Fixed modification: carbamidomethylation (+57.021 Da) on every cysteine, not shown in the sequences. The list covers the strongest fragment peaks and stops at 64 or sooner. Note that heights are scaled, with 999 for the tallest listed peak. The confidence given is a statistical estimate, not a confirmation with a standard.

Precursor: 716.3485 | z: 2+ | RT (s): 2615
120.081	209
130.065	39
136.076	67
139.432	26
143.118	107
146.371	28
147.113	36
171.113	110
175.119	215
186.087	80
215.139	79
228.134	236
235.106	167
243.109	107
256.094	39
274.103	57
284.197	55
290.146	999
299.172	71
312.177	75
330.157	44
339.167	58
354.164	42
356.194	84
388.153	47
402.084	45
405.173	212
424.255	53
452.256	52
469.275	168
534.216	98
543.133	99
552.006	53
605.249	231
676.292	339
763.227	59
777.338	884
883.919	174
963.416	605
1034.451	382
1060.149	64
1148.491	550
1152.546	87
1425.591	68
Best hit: GLINAWTAAEN[+0.9840]DR
Match probability: 0.99
Explained intensity: 73%
Bonds covered: 11 of 12
Taxon: Homo sapiens
Precursor neutral mass: 1430.682 Da
Order not shown by the fragments: G1-L2
Ions assigned: y1 +R 175.12, y2 +D 290.15, y3 +N[+0.9840] 405.17, y4 +E 534.22, y5 +A 605.25, y6 +A 676.29, y7 +T 777.34, y8 +W 963.42, y9 +A 1034.45, y10 +N 1148.49, b2 +GL 171.11, b3 +I 284.20, b5 +NA 469.28, a2 143.12, internal NA 186.09, internal IN 228.13, internal INA 299.17

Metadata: Material from Homo sapiens was analysed. Digestion: trypsin. Fragmentation was carried out by HCD.